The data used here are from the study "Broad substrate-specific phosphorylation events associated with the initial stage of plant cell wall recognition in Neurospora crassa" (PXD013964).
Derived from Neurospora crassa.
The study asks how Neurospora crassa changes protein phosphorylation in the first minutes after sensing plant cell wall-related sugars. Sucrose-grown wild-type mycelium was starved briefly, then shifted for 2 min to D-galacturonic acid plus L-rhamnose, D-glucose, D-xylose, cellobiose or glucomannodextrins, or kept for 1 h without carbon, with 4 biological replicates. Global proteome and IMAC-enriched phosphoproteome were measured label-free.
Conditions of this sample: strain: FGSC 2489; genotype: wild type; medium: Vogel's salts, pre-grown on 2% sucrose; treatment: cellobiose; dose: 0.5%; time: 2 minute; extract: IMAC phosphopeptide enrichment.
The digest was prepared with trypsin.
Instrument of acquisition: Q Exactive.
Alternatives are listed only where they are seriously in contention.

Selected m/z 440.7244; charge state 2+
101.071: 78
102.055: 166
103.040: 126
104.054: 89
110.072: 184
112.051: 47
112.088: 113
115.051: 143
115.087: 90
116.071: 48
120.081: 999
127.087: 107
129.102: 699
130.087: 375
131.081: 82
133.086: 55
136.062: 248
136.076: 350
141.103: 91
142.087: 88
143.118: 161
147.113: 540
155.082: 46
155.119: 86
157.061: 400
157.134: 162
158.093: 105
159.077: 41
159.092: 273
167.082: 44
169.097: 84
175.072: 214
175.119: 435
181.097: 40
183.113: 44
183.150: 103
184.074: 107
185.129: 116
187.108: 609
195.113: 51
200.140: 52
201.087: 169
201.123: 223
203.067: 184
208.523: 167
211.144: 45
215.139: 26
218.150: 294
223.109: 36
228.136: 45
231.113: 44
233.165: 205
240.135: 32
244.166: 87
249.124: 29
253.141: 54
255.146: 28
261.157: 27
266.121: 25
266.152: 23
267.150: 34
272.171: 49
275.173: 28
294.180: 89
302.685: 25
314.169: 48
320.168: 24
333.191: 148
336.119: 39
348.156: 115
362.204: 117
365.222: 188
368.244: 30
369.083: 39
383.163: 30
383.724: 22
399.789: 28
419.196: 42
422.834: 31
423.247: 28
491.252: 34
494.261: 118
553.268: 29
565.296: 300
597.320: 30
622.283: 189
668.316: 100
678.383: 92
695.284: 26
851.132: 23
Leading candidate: SDIAEFAK - 99%
PTMs: none
Theoretical neutral mass: 879.4338 Da
Error: +0.5 ppm
Backbone bonds with an ion: 6 of 7
Protein match: Aconitate hydratase, mitochondrial (tca-3, Q7S4W0)
Position in protein: 317-324
Species: Neurospora crassa
Observed mass: 879.434 Da
Order not shown by the fragments: S1-D2
Annotated peaks:
102.055 → imm E
120.081 → imm F
129.102 → y1-H2O
130.087 → y1-NH3
147.113 → y1
175.072 → a2
200.140 → y2-H2O
201.123 → y2-NH3
203.067 → b2
218.150 → y2
314.169 → IAE internal
348.156 → AEF internal
365.222 → y3
419.196 → AEFA internal
494.261 → y4
565.296 → y5
678.383 → y6